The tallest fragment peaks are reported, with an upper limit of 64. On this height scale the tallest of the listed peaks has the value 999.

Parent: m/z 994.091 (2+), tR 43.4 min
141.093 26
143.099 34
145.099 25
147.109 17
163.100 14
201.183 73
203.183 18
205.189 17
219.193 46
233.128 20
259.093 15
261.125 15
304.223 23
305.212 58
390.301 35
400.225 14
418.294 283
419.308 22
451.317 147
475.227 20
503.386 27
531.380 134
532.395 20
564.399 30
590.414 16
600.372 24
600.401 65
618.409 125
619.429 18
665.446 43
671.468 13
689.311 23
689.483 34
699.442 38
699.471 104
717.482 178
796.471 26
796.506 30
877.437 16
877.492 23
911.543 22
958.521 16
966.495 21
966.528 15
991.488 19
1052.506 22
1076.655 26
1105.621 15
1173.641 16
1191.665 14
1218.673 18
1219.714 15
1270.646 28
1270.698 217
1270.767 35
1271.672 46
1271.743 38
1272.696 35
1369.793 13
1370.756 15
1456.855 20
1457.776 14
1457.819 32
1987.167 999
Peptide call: [iTRAQ8plex]-LISVPYVDMTLK[iTRAQ8plex] [0.99]
PTMs: an iTRAQ 8-plex tag on the N-terminus and an iTRAQ 8-plex tag on K12
Theoretical neutral mass: 1986.1685 Da
Bond coverage: 9 of 11
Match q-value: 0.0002
Fragment assignments: 451.317 = y1, 564.399 = y2, 665.446 = y3, 1173.641 = y7, 1270.698 = y8, 418.294 = b1, 531.380 = b2, 618.409 = b3, 717.482 = b4, 1076.655 = b7, 600.401 = b3-H2O, 699.471 = b4-H2O, 390.301 = a1, 503.386 = a2, 590.414 = a3, 689.483 = a4, 1987.167 = prec, 305.212 = whole tag

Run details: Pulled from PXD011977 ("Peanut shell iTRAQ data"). Sampled organism(s): Arachis hypogaea. The sample: run type: fraction series; material: shell; extract: high-pH reversed-phase peptide fraction; itraq channels: mixed treatment conditions. The peptides come from proteins digested with trypsin. Run on TripleTOF 5600.